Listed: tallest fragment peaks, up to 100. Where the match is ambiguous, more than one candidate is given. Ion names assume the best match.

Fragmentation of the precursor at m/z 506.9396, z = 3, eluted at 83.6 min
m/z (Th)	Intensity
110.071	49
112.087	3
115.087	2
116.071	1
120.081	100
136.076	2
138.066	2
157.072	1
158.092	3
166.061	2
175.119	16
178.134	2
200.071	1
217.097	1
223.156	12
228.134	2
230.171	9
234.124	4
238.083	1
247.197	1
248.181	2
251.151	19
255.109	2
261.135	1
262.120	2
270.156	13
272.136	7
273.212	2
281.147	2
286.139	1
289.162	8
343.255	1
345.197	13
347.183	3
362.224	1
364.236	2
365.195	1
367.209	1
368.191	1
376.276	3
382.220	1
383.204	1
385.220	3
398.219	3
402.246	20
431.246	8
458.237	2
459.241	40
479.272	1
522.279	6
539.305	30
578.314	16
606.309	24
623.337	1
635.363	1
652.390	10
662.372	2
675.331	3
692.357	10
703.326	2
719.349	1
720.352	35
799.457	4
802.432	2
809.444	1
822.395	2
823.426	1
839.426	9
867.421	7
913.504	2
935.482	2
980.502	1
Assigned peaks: F immonium = 120.08, H immonium = 110.07, b2 = 459.24, b4 = 720.35, y4 = 539.31, b3 = 606.31, y3 = 402.25, internal-LH = 251.15, a3 = 578.31, y1 = 175.12, b1 = 345.20, y4^2+ = 270.16, internal-LH-28 = 223.16, a4 = 692.36, y5 = 652.39, a5 = 839.43, cleaved tag = 230.17, a2 = 431.25, y2 = 289.16, b5 = 867.42, y2-17 = 272.14, y4-17 = 522.28, y6 = 799.46, internal-NF-28 = 234.12, y1-17 = 158.09, y3-17 = 385.22, R-17 immonium = 112.09, internal-FLH = 398.22, internal-LHL = 364.24, internal-NF = 262.12, b4-17 = 703.33, internal-LN = 228.13, y7 = 913.50, internal-HLN = 365.20, y5-17 = 635.36, b6 = 980.50
Top hit: (+229.16)-DNFNFLHLNR, 0.99
Molecular formula: C66[13C]4H104N19[15N]O18; Explained intensity: 89%; Backbone bonds with an ion: 9 of 9; From protein: ATPase family AAA domain-containing protein 2 (ATAD2, Q6PL18); Protein's organism: Homo sapiens; Neutral mass: 1517.797 Da

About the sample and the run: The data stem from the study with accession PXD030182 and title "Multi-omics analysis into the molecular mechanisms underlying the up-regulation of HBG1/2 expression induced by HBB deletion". Sample species: Homo sapiens. Sample conditions: strain: HUDEP2; material: cells; mixed conditions: wild type and HBB knockout. Digest: trypsin. Run on LTQ Orbitrap, fragmented with HCD.